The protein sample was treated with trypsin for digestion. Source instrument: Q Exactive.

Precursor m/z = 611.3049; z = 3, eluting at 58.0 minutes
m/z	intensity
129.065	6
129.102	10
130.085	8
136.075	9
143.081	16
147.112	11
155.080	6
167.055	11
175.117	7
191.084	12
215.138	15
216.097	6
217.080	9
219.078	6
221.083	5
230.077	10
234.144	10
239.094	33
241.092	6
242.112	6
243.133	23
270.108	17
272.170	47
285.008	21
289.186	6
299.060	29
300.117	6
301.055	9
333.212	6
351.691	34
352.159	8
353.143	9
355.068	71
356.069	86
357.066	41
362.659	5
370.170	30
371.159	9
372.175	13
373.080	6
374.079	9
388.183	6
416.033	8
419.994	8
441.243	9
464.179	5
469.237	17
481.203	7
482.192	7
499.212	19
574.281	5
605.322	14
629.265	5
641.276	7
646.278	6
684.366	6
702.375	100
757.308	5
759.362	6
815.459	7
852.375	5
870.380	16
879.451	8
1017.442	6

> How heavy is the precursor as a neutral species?
Evaluating 3 × (m/z − 1.00728) gives 1830.893 Da.

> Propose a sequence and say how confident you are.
{"IEEPGDTQFLPGSQVSK": "99%"}

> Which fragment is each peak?
702.375 y7
351.691 y7²⁺
370.170 internal-PGSQ
243.133 b2
499.212 internal-PGDTQ
270.108 internal-PGD
469.237 internal-PGSQV
870.380 b8
215.138 a2
605.322 y6
372.175 b3
147.112 y1
234.144 y2
129.102 y1-H2O
130.085 y1-NH3
641.276 b6
815.459 y8
242.112 internal-PGS
333.212 y3
646.278 internal-PGDTQF
684.366 y7-H2O
1017.442 b9
852.375 b8-H2O